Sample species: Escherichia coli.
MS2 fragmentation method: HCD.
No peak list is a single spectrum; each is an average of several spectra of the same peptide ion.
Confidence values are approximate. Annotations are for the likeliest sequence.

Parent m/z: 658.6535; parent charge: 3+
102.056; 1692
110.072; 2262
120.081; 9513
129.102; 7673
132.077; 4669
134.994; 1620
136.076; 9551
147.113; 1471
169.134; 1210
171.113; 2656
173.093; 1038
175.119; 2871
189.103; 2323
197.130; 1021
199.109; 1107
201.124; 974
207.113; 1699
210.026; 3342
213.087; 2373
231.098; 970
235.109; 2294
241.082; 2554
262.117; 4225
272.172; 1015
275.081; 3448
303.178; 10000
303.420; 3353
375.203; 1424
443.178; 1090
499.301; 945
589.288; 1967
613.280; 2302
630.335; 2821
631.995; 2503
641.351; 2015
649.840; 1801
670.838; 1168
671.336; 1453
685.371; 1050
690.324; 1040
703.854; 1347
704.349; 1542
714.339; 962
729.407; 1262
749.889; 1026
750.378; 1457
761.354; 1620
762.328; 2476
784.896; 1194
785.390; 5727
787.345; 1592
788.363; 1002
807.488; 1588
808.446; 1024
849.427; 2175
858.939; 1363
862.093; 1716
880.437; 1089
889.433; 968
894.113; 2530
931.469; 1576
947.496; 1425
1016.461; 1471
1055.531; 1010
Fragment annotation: 175.119: y1, 272.172: y2, 499.301: y4, 630.335: y5, 729.407: y6, 931.469: y8, 880.437: b7, 102.056: imm(E), 120.081: imm(F), 136.076: imm(Y)
Matches:
1. KLM(ox)TEFNYN(deam)SVMQVPR	highly likely, 90%
Monoisotopic mass: 1972.9387 Da
Backbone bonds with an ion: 7 of 15
Protein match: Large ribosomal subunit protein uL5 (rplE, P62399)
Position in protein: 15-30
Protein's organism: Escherichia coli
Residues whose order the peaks leave open: K1-N7, N9-S10, Q13-V14